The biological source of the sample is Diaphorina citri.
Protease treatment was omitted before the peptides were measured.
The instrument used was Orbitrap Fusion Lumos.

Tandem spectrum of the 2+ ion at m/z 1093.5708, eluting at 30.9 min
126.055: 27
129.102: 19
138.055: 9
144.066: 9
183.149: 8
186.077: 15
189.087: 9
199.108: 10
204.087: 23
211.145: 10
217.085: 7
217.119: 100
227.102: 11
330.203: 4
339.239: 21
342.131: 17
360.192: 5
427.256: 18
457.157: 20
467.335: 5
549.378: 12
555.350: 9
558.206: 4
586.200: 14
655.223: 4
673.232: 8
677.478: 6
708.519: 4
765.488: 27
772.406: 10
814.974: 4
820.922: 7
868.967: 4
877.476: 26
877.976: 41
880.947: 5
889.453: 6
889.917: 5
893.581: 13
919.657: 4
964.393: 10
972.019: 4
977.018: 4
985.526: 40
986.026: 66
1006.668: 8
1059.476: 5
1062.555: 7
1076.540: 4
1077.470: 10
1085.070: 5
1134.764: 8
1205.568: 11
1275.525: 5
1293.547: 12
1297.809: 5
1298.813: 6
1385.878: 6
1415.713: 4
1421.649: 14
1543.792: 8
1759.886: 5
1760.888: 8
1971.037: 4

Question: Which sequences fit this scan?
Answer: SEPEDDESYKLKPLKPLPT (99%)

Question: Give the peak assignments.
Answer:
189.087 → a(2)
199.108 → y(2)-H2O
217.085 → b(2)
217.119 → y(2)
330.203 → y(3)
339.239 → internal-LKP
342.131 → internal-PED
427.256 → y(4)
457.157 → internal-PEDD
467.335 → internal-KLKP
549.378 → internal-PLKPL
555.350 → y(5)
558.206 → b(5)
586.200 → internal-PEDDE
655.223 → b(6)-H2O
673.232 → b(6)
765.488 → y(7)
814.974 → y(14)++
893.581 → y(8)
977.018 → y(17)-NH3++
1006.668 → y(9)
1134.764 → y(10)
1293.547 → b(11)
1421.649 → b(12)
1759.886 → b(15)
1760.888 → b(15) M+1

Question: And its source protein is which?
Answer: Titin (LOC103518851, A0A3Q0JD23), residues 2942 to 2960.

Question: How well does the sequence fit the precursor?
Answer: The m/z should be 1093.5650 in theory, so the error is +5.3 ppm.

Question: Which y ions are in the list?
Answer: y2, y3, y4, y5, y7, y8, y9, y10 and y14.

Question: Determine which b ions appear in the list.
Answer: b2, b5, b6, b11, b12 and b15.